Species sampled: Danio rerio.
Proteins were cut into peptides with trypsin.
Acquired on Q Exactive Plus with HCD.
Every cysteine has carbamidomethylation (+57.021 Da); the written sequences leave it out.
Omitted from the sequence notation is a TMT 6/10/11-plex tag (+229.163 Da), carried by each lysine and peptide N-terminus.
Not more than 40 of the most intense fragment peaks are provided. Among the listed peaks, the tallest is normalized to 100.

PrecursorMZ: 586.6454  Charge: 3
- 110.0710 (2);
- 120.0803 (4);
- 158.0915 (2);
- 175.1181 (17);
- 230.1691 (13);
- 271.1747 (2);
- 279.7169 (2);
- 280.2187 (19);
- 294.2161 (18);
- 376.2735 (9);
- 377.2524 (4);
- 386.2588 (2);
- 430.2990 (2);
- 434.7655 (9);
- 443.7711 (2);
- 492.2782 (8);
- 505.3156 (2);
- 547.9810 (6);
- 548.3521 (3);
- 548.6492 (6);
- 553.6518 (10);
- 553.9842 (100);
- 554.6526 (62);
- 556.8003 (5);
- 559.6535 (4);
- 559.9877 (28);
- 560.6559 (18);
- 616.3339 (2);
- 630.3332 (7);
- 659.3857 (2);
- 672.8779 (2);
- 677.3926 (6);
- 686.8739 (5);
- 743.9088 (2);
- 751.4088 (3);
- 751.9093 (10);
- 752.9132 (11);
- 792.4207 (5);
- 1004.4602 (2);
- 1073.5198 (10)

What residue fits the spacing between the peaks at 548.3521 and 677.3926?
Measured gap 129.0405 versus residue mass 129.0426: a match to glutamate (E).

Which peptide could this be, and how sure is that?
KPS[Phospho]DDEFLLR (confident)

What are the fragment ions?
120.0803 imm F | 158.0915 y(1)-NH3 | 175.1181 y(1) | 230.1691 tag ion | 271.1747 y(2)-NH3 | 294.2161 b(1)++ | 377.2524 b(3)-H3PO4++ | 434.7655 b(4)-H3PO4++ | 492.2782 b(5)-H3PO4++ | 548.3521 y(4) | 553.9842 prec-H3PO4+++ | 556.8003 b(6)-H3PO4++ | 630.3332 b(7)-H3PO4++ | 659.3857 y(5)-H2O | 677.3926 y(5) | 686.8739 b(8)-H3PO4++ | 792.4207 y(6) | 1073.5198 y(9)-H3PO4

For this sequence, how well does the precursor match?
Theory gives m/z 586.6462; the error is then -1.3 ppm.